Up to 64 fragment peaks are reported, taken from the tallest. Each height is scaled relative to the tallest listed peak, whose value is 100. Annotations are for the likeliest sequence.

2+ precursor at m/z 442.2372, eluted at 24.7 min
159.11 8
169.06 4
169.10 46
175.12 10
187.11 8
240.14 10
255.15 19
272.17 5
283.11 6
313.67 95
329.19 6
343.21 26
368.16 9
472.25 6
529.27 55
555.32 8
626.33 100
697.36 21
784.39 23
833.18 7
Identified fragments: 159.11: a(2) | 169.10: b(2)-H2O | 175.12: y(1) | 187.11: b(2) | 240.14: b(3)-H2O | 255.15: y(2)-NH3 | 272.17: y(2) | 313.67: y(6)^2+ | 343.21: y(3) | 472.25: y(4) | 529.27: y(5) | 626.33: y(6) | 697.36: y(7) | 784.39: y(8)
Rank 1: VSAPGEAPR
Certainty: high, 99%
Alternative assignments: none in contention
PTMs: none
Chemical formula: C37H62N12O13
Theoretical neutral mass: 882.4559 Da
Mass error: +4.4 ppm
Explained intensity: 92%
Cleavages seen: 8 of 8
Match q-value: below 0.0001
From protein: Imidazole glycerol phosphate synthase subunit hisF1 (hisF1, Q9HU44)
Position in protein: 135-143
Organism: Pseudomonas aeruginosa
Measured neutral mass: 882.460 Da
Order not shown by the fragments: none

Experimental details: Organism: Pseudomonas aeruginosa PAO1. Experimental condition: material: cells; medium: M9 minimal medium; time: 16 h (mid-log phase). Cleaved with trypsin. The measurements were made on Q Exactive.